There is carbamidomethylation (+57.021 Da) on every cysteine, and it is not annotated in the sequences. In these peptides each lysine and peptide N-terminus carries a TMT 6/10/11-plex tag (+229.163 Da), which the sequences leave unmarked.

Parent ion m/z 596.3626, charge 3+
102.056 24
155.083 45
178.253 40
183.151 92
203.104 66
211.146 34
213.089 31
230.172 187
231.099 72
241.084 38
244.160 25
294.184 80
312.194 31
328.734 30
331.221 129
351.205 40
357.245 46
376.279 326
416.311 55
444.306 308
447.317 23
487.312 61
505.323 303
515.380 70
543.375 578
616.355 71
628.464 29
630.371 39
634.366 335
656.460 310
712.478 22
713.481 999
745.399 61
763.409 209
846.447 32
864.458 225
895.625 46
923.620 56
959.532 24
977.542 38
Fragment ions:
ion	m/z
y(1)	376.28
y(2)	505.32
y(3)	634.37
y(4)	763.41
y(5)	864.46
y(6)	977.54
b(1)	331.22
b(2)	444.31
b(3)	543.38
b(4)	656.46
b(5)	713.48
b(7)	923.62
y(2)-H2O	487.31
y(2)-H2O^2	244.16
y(3)-H2O	616.36
y(4)-H2O	745.40
y(5)-H2O	846.45
y(6)-H2O	959.53
a(2)	416.31
a(3)	515.38
a(4)	628.46
a(7)	895.63
int. GP	155.08
int. PL-CO	183.15
int. TE-CO	203.10
int. PL	211.15
int. TE-H2O	213.09
int. TE	231.10
int. PLT-H2O	294.18
int. PLT	312.19
E immonium	102.06
tag ion	230.17
Proposed peptide: TIVLGPLTEEEK
ID confidence: very strong
Runners-up: none in contention
Chemical formula: C75[13C]8H141N15[15N]2O25 | Calculated monoisotopic mass: 1786.0494 Da | Mass error: +9.3 ppm | Cleavages seen: 11 of 11 | From protein: Peptidase M24 (Dhaf_4587, B8FWU0) | Taxon: Desulfitobacterium hafniense | Observed mass: 1786.066 Da | Order not fixed by the main ion series: none

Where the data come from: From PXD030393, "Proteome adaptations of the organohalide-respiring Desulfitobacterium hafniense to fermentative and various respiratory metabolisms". Source organism: Desulfitobacterium hafniense DCB-2. The sample: strain: DCB-2; material: cells; extract: OFF-Gel peptide fraction; fraction: 02. Digestion was done with trypsin. The mass spectrometer used was Orbitrap Fusion Lumos, with HCD as the fragmentation method.